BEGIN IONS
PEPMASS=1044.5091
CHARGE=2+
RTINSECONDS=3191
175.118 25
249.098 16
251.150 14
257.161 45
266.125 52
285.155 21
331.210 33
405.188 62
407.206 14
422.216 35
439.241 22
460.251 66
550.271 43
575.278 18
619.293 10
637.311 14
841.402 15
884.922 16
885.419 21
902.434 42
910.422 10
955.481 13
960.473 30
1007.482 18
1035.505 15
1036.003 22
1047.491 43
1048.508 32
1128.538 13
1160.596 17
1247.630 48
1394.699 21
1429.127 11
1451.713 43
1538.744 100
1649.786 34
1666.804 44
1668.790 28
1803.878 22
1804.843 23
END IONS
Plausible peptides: {"[Carbamidomethyl]-NLHQSGFSLSGTQVDEGVR": "fair"}
Ion assignments: y1 at 175.118, internal LH at 251.150, a2 at 257.161, internal HQ at 266.125, b2 at 285.155, y3 at 331.210, b3-NH3 at 405.188, b3 at 422.216, y4 at 460.251, b4 at 550.271, y5 at 575.278, b5-H2O at 619.293, b5 at 637.311, b7 at 841.402, y17++ at 902.434, b8-H2O at 910.422, y9 at 960.473, precursor-H2O++ at 1035.505, precursor-NH3++ at 1036.003, y10 at 1047.491, b10 at 1128.538, y11 at 1160.596, y12 at 1247.630, y13 at 1394.699, y14 at 1451.713, y15 at 1538.744, y16-NH3 at 1649.786, y16 at 1666.804, y17 at 1803.878

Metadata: Sampled organism(s): Mus musculus. Recorded for this sample: strain: C57BL/6; material: forebrain; time: postnatal day 0; genotype: wild type; treatment: Ythdf2 antibody pull-down; extract: co-immunoprecipitation, in-gel digest. The proteins had been digested by trypsin. MS instrument: Q Exactive Plus | fragmentation: HCD.